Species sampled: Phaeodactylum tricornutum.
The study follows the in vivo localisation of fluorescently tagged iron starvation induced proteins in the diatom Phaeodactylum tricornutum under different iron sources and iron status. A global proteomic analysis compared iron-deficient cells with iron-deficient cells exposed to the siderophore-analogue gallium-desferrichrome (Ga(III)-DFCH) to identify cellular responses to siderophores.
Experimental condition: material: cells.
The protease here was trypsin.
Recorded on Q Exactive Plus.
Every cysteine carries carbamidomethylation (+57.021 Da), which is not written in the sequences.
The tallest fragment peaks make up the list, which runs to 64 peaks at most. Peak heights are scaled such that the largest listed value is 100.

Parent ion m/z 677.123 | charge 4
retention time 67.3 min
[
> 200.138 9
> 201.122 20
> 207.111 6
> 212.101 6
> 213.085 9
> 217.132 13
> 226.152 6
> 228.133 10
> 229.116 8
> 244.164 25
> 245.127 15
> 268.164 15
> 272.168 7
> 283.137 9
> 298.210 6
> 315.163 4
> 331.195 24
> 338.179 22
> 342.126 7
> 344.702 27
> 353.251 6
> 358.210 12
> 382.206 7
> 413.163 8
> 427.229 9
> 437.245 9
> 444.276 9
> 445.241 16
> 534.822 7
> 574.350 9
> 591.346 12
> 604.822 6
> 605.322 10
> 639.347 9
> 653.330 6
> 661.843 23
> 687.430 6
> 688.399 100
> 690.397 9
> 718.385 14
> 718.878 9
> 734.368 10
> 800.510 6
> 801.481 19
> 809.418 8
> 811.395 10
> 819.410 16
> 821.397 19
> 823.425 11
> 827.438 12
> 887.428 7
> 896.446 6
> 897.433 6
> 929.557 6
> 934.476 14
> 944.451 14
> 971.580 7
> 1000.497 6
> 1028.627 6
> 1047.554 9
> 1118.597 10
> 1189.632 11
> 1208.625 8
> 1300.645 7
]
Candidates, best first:
1. SLHVDKFPANVNISDPGLLPFLSPK: firm
Modifications: none
Intensity explained: 65%
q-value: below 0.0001
From protein: DUF4168 domain-containing protein (PHATRDRAFT_43124, B7FQQ3)
Measured neutral mass: 2704.463 Da
Order not shown by the fragments: S1-L2, D5-F7, P8-V11, S14-D15, P24-K25
Labelled peaks: 244.164 is y2, 331.195 is y3, 444.276 is y4, 591.346 is y5, 688.399 is y6, 344.702 is y6^2+, 801.481 is y7, 971.580 is y9, 534.822 is y10^2+, 201.122 is b2, 338.179 is b3, 437.245 is b4, 827.438 is b7, 1208.625 is b11, 604.822 is b11^2+, 661.843 is b12^2+, 718.385 is b13^2+, 819.410 is b15^2+, 896.446 is b17^2+, 226.152 is y2-H2O, 809.418 is b7-H2O, 653.330 is b12-NH3^2+, 200.138 is internal NI-CO, 213.085 is internal DP, 217.132 is internal FP-CO, 228.133 is internal NI, 245.127 is internal FP, 268.164 is internal PGL, 283.137 is internal PAN, 358.210 is internal LPF, 382.206 is internal PANV, 445.241 is internal PFLS
Probable second peptide in the scan: SINPDEAVAYGATVQAAILSGADKSEK/4 at m/z 677.10, with 315.163 is b3, 821.397 is y8, 934.476 is y9, 1047.554 is y10, 1118.597 is y11, 1189.632 is y12